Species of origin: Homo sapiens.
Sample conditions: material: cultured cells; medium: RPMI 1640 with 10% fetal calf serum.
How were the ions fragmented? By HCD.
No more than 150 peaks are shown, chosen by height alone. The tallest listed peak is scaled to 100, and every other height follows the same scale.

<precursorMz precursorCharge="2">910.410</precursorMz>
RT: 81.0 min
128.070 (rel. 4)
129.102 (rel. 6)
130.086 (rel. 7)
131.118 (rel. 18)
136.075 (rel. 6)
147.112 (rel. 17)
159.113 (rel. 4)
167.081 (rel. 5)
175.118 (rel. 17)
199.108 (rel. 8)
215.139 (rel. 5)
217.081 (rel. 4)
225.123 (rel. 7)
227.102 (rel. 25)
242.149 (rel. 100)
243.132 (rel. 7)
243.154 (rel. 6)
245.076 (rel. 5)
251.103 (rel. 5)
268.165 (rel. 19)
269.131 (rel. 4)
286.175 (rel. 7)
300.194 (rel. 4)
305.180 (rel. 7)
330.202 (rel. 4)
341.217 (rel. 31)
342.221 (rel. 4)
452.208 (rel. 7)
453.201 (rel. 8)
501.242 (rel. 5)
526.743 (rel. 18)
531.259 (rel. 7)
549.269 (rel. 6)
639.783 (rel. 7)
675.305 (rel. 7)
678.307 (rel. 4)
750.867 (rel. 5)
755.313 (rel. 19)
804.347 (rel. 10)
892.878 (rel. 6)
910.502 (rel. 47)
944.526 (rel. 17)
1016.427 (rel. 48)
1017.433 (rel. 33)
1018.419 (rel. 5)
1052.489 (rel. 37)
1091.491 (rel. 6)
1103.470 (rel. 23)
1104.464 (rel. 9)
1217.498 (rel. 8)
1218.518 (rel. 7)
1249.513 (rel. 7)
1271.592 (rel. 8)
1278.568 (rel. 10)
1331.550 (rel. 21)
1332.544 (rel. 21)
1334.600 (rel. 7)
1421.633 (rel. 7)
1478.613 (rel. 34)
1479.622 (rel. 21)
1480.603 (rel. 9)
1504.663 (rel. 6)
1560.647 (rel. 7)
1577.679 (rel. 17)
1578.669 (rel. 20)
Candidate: LQVFNNSPDESSYYR isolated at M+1, probability 0.80 / LQVFN[Deamidated]NSPDESSYYR, probability 0.05
Observed mass: 1818.805 Da (M+1 peak)
Assigned peaks (best match):
y1 +R: 175.118
y3 +YY: 501.242
y5 +SS: 675.305
y6 +E: 804.347
y8 +PD: 1016.427
y9 +S: 1103.470
y10 +N: 1217.498
y11 +N: 1331.550
y12 +F: 1478.613
y13 +V: 1577.679
b2 +LQ: 242.149
b3 +V: 341.217
y13-NH3: 1560.647
b2-NH3: 225.123
int ES: 217.081
int DE: 245.076
int SY: 251.103
immonium Y: 136.075
b2 M+1: 243.154
b3 M+1: 342.221
y8 M+1: 1017.433
y11 M+1: 1332.544
y12 M+1: 1479.622